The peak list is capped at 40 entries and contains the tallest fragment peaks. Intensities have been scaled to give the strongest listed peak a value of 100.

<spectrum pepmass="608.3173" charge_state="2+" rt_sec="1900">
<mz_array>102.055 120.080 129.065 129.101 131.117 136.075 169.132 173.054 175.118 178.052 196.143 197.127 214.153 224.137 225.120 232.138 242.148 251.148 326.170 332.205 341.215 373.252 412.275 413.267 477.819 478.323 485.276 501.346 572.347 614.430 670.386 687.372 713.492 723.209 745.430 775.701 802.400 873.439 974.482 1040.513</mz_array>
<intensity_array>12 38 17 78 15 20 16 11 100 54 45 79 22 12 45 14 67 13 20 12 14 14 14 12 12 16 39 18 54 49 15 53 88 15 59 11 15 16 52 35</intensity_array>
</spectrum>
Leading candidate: QLTADDGALVGR - firm
PTMs: none
Formula: C50H86N16O19
Precursor error: -4.5 ppm
Cleavages seen: 7 of 11
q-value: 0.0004
From protein: Hydrolase (SCO3566, Q9X931)
Position in protein: 188-199
What each peak is: 175.12 -> y(1) +R, 232.14 -> y(2) +G, 572.35 -> y(6), 687.37 -> y(7) +D, 802.40 -> y(8) +D, 873.44 -> y(9) +A, 974.48 -> y(10) +T, 242.15 -> b(2) +QL, 224.14 -> b(2)-H2O, 225.12 -> b(2)-NH3, 326.17 -> b(3)-NH3, 214.15 -> a(2), 341.22 -> int(GALV)

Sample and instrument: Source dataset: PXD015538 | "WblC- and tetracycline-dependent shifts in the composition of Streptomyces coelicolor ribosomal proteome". Taxonomy: Streptomyces coelicolor A3(2). Enzyme used for proteolysis: trypsin. Which instrument and fragmentation? Q Exactive and HCD.